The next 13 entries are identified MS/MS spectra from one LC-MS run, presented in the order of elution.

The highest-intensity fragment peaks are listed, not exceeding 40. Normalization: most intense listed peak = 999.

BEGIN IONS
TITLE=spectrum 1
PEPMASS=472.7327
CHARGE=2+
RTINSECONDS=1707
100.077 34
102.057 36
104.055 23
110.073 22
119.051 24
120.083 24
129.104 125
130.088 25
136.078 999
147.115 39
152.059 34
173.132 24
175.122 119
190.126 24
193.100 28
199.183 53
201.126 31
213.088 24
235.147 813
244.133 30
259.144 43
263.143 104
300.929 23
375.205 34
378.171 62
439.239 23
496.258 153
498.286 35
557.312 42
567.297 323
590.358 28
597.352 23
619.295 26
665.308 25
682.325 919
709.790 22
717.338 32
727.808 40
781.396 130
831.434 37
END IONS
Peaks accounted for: y1+ +R at 175.122 | y3+ +YT at 439.239 | y4+ +G at 496.258 | y5+ +A at 567.297 | y6+ +D at 682.325 | y7+ +V at 781.396 | b2+ +YV at 263.143 | b3+ +D at 378.171 | y2-NH3+ at 259.144 | a2+ at 235.147 | Y immonium at 136.078
Putative peptide: YVDAGYTR
Assignment confidence: high, 99%
Mods: none | Protein: o-succinylbenzoate synthase (menC, A0AAW8R7E2) | Observed mass: 943.451 Da

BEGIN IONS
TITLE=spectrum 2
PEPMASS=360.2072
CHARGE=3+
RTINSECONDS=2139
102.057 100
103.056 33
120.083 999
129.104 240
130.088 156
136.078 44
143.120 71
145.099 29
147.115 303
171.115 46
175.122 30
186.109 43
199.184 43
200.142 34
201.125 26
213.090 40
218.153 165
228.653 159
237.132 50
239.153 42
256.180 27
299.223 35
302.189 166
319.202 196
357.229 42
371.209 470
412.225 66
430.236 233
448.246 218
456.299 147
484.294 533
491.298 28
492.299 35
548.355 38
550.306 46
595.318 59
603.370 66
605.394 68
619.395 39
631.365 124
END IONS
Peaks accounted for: y1+ +K at 147.115 | y2+ +A at 218.153 | y3+ +T at 319.202 | y4+ +E at 448.246 | y5+ +F at 595.318 | b2+ +VR at 256.180 | b3+ +D at 371.209 | b3++ at 186.109 | b4+ +L at 484.294 | b5+ +F at 631.365 | y1-H2O+ at 129.104 | y1-NH3+ at 130.088 | y2-H2O+ at 200.142 | y2-NH3+ at 201.125 | y4-H2O+ at 430.236 | b2-NH3+ at 239.153 | a4+ at 456.299 | a5+ at 603.370 | E immonium at 102.057 | F immonium at 120.083
Putative peptide: VRDLFETAK
Assignment confidence: high, 99%
Mods: none | Observed mass: 1077.600 Da

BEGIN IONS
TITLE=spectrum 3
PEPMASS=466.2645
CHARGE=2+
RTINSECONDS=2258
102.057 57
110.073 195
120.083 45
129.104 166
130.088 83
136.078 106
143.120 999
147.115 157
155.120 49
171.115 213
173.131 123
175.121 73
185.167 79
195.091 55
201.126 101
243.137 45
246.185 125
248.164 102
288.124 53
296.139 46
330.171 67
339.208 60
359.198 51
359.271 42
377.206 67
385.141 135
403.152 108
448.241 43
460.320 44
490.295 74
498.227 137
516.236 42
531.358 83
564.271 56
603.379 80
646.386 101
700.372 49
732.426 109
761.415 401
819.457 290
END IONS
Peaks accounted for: y1+ +K at 147.115 | y2+ +V at 246.185 | y3+ +I at 359.271 | y4+ +T at 460.320 | y5+ +A at 531.358 | y6+ +D at 646.386 | y7+ +D at 761.415 | b2+ +GL at 171.115 | y1-H2O+ at 129.104 | y1-NH3+ at 130.088 | a2+ at 143.120 | DAT internal at 288.124 | DDAT internal at 403.152
Putative peptide: GLDDATIVK
Assignment confidence: high, 99%
Mods: none | Protein: Regulatory protein RecX (recX, A0A7Z8D0J6) | Observed mass: 930.514 Da
Further peaks fit a co-eluting peptide: ISEILETK (2+, m/z 466.78): b2+ at 201.126 | y2+ at 248.164 | b3+ at 330.171 | y3+ at 377.206 | y4+ at 490.295 | y5+ at 603.379 | y6+ at 732.426 | y7+ at 819.457

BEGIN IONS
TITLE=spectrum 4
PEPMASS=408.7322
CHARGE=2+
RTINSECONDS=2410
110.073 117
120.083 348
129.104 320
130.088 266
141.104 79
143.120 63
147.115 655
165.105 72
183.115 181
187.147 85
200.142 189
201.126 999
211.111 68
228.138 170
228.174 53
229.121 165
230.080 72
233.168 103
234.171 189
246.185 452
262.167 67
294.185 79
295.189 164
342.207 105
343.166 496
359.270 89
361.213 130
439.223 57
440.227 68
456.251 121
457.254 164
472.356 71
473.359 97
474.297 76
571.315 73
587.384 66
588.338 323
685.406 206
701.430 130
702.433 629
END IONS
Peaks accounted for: y1+ +K at 147.115 | y2+ +V at 246.185 | y3+ +D at 361.213 | y4+ +I at 474.297 | y5+ +N at 588.338 | y6+ +L at 701.430 | b2+ +DL at 229.121 | b3+ +N at 343.166 | b4+ +I at 456.251 | y1-H2O+ at 129.104 | y1-NH3+ at 130.088 | y2-H2O+ at 228.174 | y5-NH3+ at 571.315 | b2-H2O+ at 211.111 | b4-NH3+ at 439.223 | a2+ at 201.126 | LN-CO internal at 200.142 | LN internal at 228.138
Putative peptide: DLNIDVK
Assignment confidence: high, 99%
Mods: none | Observed mass: 815.450 Da

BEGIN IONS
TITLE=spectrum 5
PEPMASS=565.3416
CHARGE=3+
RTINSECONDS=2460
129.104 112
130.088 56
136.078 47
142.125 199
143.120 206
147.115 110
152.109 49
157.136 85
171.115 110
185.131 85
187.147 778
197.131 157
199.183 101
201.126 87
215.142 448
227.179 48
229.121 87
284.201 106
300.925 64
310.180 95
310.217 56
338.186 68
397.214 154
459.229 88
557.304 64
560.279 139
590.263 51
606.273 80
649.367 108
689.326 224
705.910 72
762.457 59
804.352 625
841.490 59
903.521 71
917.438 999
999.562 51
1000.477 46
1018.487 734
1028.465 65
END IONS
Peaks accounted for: y1+ +K at 147.115 | y7+ at 841.490 | y9+ +GT at 999.562 | y12++ +ANL at 649.367 | y13++ +I at 705.910 | y14++ +L at 762.457 | b2+ +GI at 171.115 | b3+ +L at 284.201 | y1-H2O+ at 129.104 | y1-NH3+ at 130.088 | a2+ at 143.120
Putative peptide: GILIANLGTPDKPEKK
Assignment confidence: fairly high, 90%
Mods: none | Observed mass: 1693.003 Da
Further peaks fit a co-eluting peptide: ITIDEYSYK (2+, m/z 566.29): b2+ at 215.142 | y2+ at 310.180 | y3+ at 397.214 | y4+ at 560.279 | y5+ at 689.326 | y6+ at 804.352 | y7+ at 917.438 | y8+ at 1018.487

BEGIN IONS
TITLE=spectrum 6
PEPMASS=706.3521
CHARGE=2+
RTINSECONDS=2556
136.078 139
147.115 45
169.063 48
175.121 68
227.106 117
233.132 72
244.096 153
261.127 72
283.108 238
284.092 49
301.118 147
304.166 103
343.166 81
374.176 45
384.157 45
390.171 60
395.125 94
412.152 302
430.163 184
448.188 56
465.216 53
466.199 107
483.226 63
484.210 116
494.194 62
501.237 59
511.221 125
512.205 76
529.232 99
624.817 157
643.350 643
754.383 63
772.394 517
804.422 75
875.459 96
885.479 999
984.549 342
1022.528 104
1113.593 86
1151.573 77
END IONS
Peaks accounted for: y1+ +K at 147.115 | y7+ at 804.422 | y8+ +A at 875.459 | y9+ +F at 1022.528 | y10+ +E at 1151.573 | y11++ +P at 624.817 | b2+ +YP at 261.127 | b3+ +E at 390.171 | a2+ at 233.132 | Y immonium at 136.078
Putative peptide: YPEFATEEGQLK
Assignment confidence: fairly high, 90%
Mods: none | Observed mass: 1410.690 Da

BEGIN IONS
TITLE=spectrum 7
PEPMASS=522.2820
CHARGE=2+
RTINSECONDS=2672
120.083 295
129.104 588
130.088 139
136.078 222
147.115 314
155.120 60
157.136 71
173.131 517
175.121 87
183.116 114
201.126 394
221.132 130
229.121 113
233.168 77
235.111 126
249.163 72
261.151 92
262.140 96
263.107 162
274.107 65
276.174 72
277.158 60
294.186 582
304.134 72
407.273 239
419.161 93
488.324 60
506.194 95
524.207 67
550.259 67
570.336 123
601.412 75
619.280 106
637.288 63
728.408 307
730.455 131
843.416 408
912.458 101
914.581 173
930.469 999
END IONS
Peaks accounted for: y1+ +K at 147.115 | y2+ +F at 294.186 | y3+ +L at 407.273 | y4+ +Y at 570.336 | y6+ +GT at 728.408 | y8+ +SD at 930.469 | b2+ +IS at 201.126 | b6+ at 637.288 | y1-H2O+ at 129.104 | y1-NH3+ at 130.088 | y2-H2O+ at 276.174 | y2-NH3+ at 277.158 | y8-H2O+ at 912.458 | b2-H2O+ at 183.116 | b6-H2O+ at 619.280 | a2+ at 173.131 | DGT internal at 274.107 | F immonium at 120.083 | Y immonium at 136.078
Putative peptide: ISDGTYLFK
Assignment confidence: high, 99%
Mods: none | Observed mass: 1042.549 Da

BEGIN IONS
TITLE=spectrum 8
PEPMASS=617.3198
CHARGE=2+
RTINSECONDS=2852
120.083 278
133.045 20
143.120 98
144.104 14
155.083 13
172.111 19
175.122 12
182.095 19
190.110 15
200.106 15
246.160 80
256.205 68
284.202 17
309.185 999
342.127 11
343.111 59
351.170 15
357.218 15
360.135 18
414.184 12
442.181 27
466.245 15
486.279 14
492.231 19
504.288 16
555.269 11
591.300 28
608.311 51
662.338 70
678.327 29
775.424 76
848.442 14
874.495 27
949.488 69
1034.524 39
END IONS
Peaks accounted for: y1+ +R at 175.122 | y2+ +A at 246.160 | y4+ +MD at 492.231 | y5+ +V at 591.300 | y6+ +A at 662.338 | y7+ +L at 775.424 | y8+ +V at 874.495 | y9+ +C[Carbamidomethyl] at 1034.524 | b2+ +QA at 200.106 | b3+ +C[Carbamidomethyl] at 360.135 | b2-H2O+ at 182.095 | b3-H2O+ at 342.127 | b3-NH3+ at 343.111 | b4-NH3+ at 442.181 | b5-NH3+ at 555.269 | a2+ at 172.111 | p-H2O++ at 608.311 | VLA internal at 284.202 | C(cam) immonium at 133.045
Putative peptide: QAC[Carbamidomethyl]VLAVMDAR
Assignment confidence: high, 99%
Mods: carbamidomethylation on C3 | Protein: Acetyl-coenzyme A carboxylase carboxyl transferase subunit beta (accD, A0AAW8REC1) | Observed mass: 1232.625 Da

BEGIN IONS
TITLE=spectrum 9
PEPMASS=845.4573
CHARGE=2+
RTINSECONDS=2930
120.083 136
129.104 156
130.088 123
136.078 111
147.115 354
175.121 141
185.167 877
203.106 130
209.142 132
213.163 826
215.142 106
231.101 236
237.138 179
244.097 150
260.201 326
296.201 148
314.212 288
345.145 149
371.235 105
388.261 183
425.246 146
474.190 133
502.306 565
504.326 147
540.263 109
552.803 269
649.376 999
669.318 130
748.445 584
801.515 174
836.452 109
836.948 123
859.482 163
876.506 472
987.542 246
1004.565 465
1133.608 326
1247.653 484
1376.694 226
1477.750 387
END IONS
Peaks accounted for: y1+ +K at 147.115 | y2+ +L at 260.201 | y3+ +Q at 388.261 | y4+ +N at 502.306 | y5+ +F at 649.376 | y6+ +V at 748.445 | y7+ +Q at 876.506 | y8+ +Q at 1004.565 | y9+ +E at 1133.608 | y10+ +N at 1247.653 | y11+ +E at 1376.694 | y12+ +T at 1477.750 | b2+ +VL at 213.163 | b3+ +T at 314.212 | y1-H2O+ at 129.104 | y1-NH3+ at 130.088 | y3-NH3+ at 371.235 | y7-NH3+ at 859.482 | y8-NH3+ at 987.542 | b3-H2O+ at 296.201 | b4-H2O+ at 425.246 | b6-NH3+ at 669.318 | a2+ at 185.167 | p-H2O++ at 836.452 | p-NH3++ at 836.948 | TE-CO internal at 203.106 | LT internal at 215.142 | TE internal at 231.101 | EN internal at 244.097 | TEN internal at 345.145 | TENE internal at 474.190 | F immonium at 120.083
Putative peptide: VLTENEQQVFNQLK
Assignment confidence: high, 99%
Mods: none | Protein: Holo-[acyl-carrier-protein] synthase (acpS, A0A2R7ZVL4) | Observed mass: 1688.900 Da

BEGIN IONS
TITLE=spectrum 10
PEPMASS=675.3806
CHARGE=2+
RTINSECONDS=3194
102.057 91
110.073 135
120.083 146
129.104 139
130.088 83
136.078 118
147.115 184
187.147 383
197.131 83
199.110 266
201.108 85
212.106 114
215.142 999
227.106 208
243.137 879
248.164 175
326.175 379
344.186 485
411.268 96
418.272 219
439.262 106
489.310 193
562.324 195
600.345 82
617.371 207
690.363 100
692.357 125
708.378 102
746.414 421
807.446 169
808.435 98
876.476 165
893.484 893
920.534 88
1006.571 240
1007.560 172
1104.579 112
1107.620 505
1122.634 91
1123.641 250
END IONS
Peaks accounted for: y1+ +K at 147.115 | y2+ +T at 248.164 | y4+ +GL at 418.272 | y5+ +A at 489.310 | y6+ +Q at 617.371 | y7+ +E at 746.414 | y8+ +F at 893.484 | y9+ +L at 1006.571 | y10+ +T at 1107.620 | b2+ +LE at 243.137 | b3+ +T at 344.186 | y1-H2O+ at 129.104 | y1-NH3+ at 130.088 | y6-NH3+ at 600.345 | b3-H2O+ at 326.175 | b4-H2O+ at 439.262 | a2+ at 215.142 | E immonium at 102.057 | F immonium at 120.083
Putative peptide: LETLFEQAGLTK
Assignment confidence: high, 99%
Mods: none | Observed mass: 1348.747 Da
Further peaks fit a co-eluting peptide: EIHQTVVLPMALSESEIK (3+, m/z 675.37): y6+ at 692.357 | b6+ at 708.378 | b7+ at 807.446 | y8+ at 876.476 | b8+ at 920.534 | y10+ at 1104.579

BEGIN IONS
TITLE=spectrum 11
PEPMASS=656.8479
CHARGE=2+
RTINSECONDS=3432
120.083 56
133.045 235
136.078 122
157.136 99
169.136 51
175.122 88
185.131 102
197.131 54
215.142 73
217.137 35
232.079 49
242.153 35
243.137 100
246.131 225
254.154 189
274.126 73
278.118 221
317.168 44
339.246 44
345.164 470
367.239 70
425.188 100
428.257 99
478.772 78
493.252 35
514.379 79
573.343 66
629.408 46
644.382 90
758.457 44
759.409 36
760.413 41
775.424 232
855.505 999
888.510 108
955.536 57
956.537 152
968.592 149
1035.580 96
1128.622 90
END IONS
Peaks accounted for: y1+ +R at 175.122 | y5+ at 573.343 | y6+ +A at 644.382 | y7+ +M at 775.424 | y8+ +I at 888.510 | y9+ +F at 1035.580 | b2+ +YN at 278.118 | b3+ +F at 425.188 | AGL internal at 242.153 | F immonium at 120.083 | Y immonium at 136.078
Putative peptide: YNFIMAGLVER
Assignment confidence: high, 99%
Mods: none | Protein: Cysteine desulfurase (CKN69_11450, A0A2R8A114) | Observed mass: 1311.681 Da

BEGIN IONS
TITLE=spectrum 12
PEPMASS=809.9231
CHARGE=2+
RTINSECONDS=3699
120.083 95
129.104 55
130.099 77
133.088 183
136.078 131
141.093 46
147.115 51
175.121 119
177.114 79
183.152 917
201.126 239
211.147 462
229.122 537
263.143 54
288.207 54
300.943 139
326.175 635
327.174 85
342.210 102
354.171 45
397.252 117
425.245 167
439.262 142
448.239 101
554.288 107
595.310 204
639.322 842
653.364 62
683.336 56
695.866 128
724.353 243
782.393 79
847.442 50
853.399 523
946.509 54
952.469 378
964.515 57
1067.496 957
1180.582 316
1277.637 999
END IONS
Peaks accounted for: y1+ +R at 175.121 | y2+ +L at 288.207 | y3+ +C[Carbamidomethyl] at 448.239 | y4+ +F at 595.310 | y5+ +E at 724.353 | y6+ +E at 853.399 | y7+ +V at 952.469 | y8+ +D at 1067.496 | y9+ +I at 1180.582 | y10+ +P at 1277.637 | y10++ at 639.322 | y11++ +I at 695.866 | b2+ +LD at 229.122 | b3+ +I at 342.210 | b4+ +P at 439.262 | a2+ at 201.126 | IP-CO internal at 183.152 | IP internal at 211.147 | DIP internal at 326.175 | PIDV internal at 425.245 | PIDVE internal at 554.288 | PIDVEE internal at 683.336 | F immonium at 120.083
Putative peptide: LDIPIDVEEFC[Carbamidomethyl]LR
Assignment confidence: high, 99%
Mods: carbamidomethylation on C11 | Observed mass: 1617.832 Da

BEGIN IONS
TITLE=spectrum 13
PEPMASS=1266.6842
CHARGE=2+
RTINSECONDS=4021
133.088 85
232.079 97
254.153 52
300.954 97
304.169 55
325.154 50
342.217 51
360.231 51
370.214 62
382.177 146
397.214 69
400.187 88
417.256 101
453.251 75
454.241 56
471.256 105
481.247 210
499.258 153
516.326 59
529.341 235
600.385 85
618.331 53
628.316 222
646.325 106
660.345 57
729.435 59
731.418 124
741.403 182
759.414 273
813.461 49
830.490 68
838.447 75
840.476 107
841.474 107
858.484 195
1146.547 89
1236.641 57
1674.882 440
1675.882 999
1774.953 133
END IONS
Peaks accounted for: y5+ at 529.341 | y6+ +A at 600.385 | y7+ +E at 729.435 | b5+ at 400.187 | b6+ +V at 499.258 | b7+ +F at 646.325 | b8+ +L at 759.414 | b9+ +V at 858.484 | b16+ at 1674.882 | b4-H2O+ at 325.154 | b5-H2O+ at 382.177 | b6-H2O+ at 481.247 | b7-H2O+ at 628.316 | b8-H2O+ at 741.403 | b9-H2O+ at 840.476 | a7+ at 618.331 | a8+ at 731.418 | a9+ at 830.490 | GVF internal at 304.169 | VFL internal at 360.231 | GVFL internal at 417.256 | b9-H2O+ isotope at 841.474
Putative peptide: EGGVGVFLVPTQLFETEEAPALTK
Assignment confidence: fairly high, 90%
Mods: none | Observed mass: 2531.354 Da

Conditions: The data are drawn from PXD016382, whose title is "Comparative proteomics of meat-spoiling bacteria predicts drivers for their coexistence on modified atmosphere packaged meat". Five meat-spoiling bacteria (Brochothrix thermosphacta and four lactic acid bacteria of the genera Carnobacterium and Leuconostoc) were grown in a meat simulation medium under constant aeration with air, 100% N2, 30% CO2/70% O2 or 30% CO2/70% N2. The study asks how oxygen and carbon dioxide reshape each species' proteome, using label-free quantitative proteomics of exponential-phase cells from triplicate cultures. Sample details: material: bacterial cells; medium: meat simulation medium; time: exponential growth phase. The digest was prepared with trypsin. MS2 spectra: HCD, acquired on Q Exactive HF-X.